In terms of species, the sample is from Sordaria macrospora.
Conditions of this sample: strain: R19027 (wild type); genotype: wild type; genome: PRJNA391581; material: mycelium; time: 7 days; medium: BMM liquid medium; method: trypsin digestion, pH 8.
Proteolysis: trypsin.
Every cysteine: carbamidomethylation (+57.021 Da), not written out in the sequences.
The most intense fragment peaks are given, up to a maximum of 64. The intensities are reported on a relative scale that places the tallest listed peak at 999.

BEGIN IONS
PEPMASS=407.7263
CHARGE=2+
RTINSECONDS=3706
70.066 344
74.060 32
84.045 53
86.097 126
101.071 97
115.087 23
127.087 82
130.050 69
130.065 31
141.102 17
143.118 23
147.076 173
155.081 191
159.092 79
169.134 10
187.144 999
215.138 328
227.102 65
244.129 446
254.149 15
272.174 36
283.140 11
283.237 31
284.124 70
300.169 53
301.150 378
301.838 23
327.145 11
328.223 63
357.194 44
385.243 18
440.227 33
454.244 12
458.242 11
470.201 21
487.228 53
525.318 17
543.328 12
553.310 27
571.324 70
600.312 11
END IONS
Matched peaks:
| m/z | ion |
|---|---|
| 70.066 | Imm-P |
| 74.060 | a1 |
| 84.045 | Imm-Q-NH3 |
| 86.097 | Imm-L/I |
| 101.071 | Imm-Q |
| 127.087 | int. GP-CO |
| 130.050 | y1-NH3 |
| 147.076 | y1 |
| 155.081 | int. GP |
| 159.092 | Imm-W |
| 187.144 | a2 |
| 215.138 | b2 |
| 227.102 | y2-NH3 |
| 244.129 | y2 |
| 272.174 | int. LW-CO |
| 283.140 | y3-H2O |
| 284.124 | y3-NH3 |
| 300.169 | int. LW |
| 301.150 | y3 |
| 328.223 | b3 |
| 357.194 | int. LWG |
| 454.244 | int. LWGP |
| 470.201 | y4-NH3 |
| 487.228 | y4 |
| 543.328 | a5 |
| 553.310 | b5-H2O |
| 571.324 | b5 |
| 600.312 | y5 |
Likeliest peptide: TILWGPQ [very high, 99%]
Precursor mass error: -0.5 ppm
Cleavages seen: 5 of 6
Protein match: Beta-glucosidase cel3A (SMACR_05638, A0A8S8ZIP8)
Protein's organism: Sordaria macrospora
Precursor neutral mass: 813.438 Da
Cleavage: one end was not made by the enzyme
Stretches of unproven order: T1-I2